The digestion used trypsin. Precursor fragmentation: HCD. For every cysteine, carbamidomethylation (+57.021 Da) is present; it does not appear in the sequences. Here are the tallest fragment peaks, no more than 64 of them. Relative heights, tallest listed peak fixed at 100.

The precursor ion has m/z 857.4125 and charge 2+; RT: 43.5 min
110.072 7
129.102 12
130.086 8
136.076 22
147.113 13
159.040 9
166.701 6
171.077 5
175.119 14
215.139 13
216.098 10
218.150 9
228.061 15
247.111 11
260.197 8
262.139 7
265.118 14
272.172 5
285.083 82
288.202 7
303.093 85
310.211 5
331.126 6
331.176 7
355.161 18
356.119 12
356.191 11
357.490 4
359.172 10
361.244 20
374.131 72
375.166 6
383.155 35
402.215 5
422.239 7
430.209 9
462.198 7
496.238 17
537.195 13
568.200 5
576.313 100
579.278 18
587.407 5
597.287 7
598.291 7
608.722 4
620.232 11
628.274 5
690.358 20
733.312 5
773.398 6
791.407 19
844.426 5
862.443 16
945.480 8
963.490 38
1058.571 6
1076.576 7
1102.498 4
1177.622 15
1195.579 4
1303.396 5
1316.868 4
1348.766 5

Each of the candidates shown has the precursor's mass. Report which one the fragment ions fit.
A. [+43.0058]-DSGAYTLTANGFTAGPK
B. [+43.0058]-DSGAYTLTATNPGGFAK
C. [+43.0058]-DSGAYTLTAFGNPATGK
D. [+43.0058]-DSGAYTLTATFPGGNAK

B fits best. Matches among the b and y ions: 10 for A, 14 for B, 10 for C and 12 for D.

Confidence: 99%
Assigned peaks: 129.102 = y1-H2O, 130.086 = y1-NH3, 136.076 = immonium Y, 147.113 = y1, 159.040 = b1, 215.139 = int. TL, 216.098 = int. TN, 218.150 = y2, 228.061 = b2-H2O, 265.118 = int. YT, 285.083 = b3-H2O, 303.093 = b3, 356.119 = b4-H2O, 359.172 = int. PGGF, 374.131 = b4, 422.239 = y4, 430.209 = int. PGGFA, 537.195 = b5, 576.313 = y6, 620.232 = b6-H2O, 690.358 = y7, 733.312 = b7-H2O, 773.398 = y8-H2O, 791.407 = y8, 844.426 = y9-H2O, 862.443 = y9, 945.480 = y10-H2O, 963.490 = y10, 1058.571 = y11-H2O, 1076.576 = y11, 1177.622 = y12